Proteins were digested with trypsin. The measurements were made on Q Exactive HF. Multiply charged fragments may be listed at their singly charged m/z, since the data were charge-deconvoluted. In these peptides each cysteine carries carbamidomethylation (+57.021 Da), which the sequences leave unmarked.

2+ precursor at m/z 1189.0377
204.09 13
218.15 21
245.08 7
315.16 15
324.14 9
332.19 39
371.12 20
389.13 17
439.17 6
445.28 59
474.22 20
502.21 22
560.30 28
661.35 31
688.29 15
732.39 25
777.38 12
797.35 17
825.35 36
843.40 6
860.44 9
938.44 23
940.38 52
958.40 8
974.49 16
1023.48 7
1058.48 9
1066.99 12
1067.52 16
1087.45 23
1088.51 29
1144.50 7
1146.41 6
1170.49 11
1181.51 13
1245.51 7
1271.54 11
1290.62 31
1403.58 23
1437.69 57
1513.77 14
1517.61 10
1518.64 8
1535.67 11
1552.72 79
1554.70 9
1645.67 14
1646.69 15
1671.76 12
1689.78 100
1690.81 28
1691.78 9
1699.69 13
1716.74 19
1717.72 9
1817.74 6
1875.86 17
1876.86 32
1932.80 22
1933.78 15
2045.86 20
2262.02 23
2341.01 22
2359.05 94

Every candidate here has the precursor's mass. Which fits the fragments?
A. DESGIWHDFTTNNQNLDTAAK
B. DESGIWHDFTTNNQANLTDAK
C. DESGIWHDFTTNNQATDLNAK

It is C, DESGIWHDFTTNNQATDLNAK. Counting the matched b and y ions gives 24 for A, 26 for B and 32 for C.

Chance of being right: 99%
Interpreted peaks: y2 (218.15) | b2 (245.08) | y3-NH3 (315.16) | int. WH (324.14) | y3 (332.19) | b4-H2O (371.12) | b4 (389.13) | int. WHD (439.17) | y4 (445.28) | a5 (474.22) | b5 (502.21) | y5 (560.30) | y6 (661.35) | b6 (688.29) | y7 (732.39) | a7 (797.35) | b7 (825.35) | y8 (860.44) | y16++ (938.44) | b8 (940.38) | b17-NH3++ (958.40) | y9 (974.49) | y18++ (1023.48) | y19-NH3++ (1058.48) | y19++ (1066.99) | b9 (1087.45) | y10 (1088.51) | b10-H2O (1170.49) | b11-H2O (1271.54) | y12 (1290.62) | b12 (1403.58) | y13 (1437.69) | b13 (1517.61) | y14-NH3 (1535.67) | y14 (1552.72) | b14 (1645.67) | y15-H2O (1671.76) | y15 (1689.78) | b15-NH3 (1699.69) | b15 (1716.74) | b16 (1817.74) | y16 (1875.86) | y16 isotope (1876.86) | b17 (1932.80) | b18 (2045.86) | y20 (2262.02)